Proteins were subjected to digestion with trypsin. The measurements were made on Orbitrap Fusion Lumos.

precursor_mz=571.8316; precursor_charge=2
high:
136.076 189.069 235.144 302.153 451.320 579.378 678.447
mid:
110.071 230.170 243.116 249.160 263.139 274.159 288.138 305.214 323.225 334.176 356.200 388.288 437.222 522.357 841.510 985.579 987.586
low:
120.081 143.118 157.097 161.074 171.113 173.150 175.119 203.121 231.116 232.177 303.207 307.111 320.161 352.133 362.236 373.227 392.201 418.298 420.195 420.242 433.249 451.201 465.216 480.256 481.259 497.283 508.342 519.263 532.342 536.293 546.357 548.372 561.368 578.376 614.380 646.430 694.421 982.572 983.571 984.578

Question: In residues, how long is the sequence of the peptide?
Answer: Its length is 8 residues.

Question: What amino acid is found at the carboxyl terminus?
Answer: K, that is, lysine.

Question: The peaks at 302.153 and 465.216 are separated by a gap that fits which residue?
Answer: That is a gap of 163.063, so it matches tyrosine (Y) (residue mass 163.063).

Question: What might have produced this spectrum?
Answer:
#1 MGIYVGAK(+304.21) (0.99)

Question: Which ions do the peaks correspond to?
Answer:
- 136.076: Imm-Y
- 143.118: internal GI-CO
- 157.097: internal VG
- 161.074: a2
- 171.113: internal GI
- 189.069: b2
- 235.144: internal YV-CO
- 263.139: internal YV
- 274.159: a3
- 302.153: b3
- 305.214: whole tag
- 320.161: internal YVG
- 334.176: internal GIY
- 437.222: a4
- 451.320: y1
- 465.216: b4
- 522.357: y2
- 561.368: y3-H2O
- 579.378: y3
- 678.447: y4
- 841.510: y5